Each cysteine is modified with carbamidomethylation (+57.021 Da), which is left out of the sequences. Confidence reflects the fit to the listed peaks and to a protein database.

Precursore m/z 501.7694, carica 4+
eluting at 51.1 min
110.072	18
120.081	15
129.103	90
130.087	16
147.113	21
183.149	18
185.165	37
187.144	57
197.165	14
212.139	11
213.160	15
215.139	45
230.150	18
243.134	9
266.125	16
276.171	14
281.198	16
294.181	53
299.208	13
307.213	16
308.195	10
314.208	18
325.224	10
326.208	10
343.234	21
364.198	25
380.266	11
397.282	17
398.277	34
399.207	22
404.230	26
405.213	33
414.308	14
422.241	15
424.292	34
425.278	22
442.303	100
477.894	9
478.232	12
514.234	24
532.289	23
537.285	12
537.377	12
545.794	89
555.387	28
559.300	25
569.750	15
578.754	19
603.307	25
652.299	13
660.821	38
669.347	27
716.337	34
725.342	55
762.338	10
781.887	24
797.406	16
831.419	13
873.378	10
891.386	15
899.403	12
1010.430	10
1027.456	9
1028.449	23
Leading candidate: KTLVIEDDVRFEHQFK [high, 99%]
Elemental formula: C91H142N24O27
Calculated monoisotopic mass: 2003.0476 Da
Matched intensity: 74%
Backbone bonds with an ion: 11 of 15
Observed mass: 2003.048 Da
Residues the ladder does not order: K1-T2, V9-E12
What each peak is:
mz,ion
110.072,imm. H
120.081,imm. F
129.103,y1-H2O
130.087,y1-NH3
147.113,y1
185.165,internal LV-CO
187.144,internal TL-CO
212.139,b2-H2O
213.160,internal LV
215.139,internal TL
230.150,b2
243.134,internal IE
266.125,internal HQ
276.171,y2-H2O
294.181,y2
314.208,internal TLV
325.224,b3-H2O
326.208,b3-NH3
343.234,b3
364.198,y8+++
404.230,y3-H2O
405.213,y3-NH3
414.308,a4
422.241,y3
424.292,b4-H2O
425.278,b4-NH3
442.303,b4
532.289,internal VRFE
537.285,y8-NH3++
537.377,b5-H2O
545.794,y8++
555.387,b5
559.300,y4
603.307,y9++
660.821,y10++
716.337,y11-H2O++
725.342,y11++
781.887,y12++
831.419,y13++

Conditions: Organism(s): Homo sapiens. For these spectra the fragmentation method was HCD.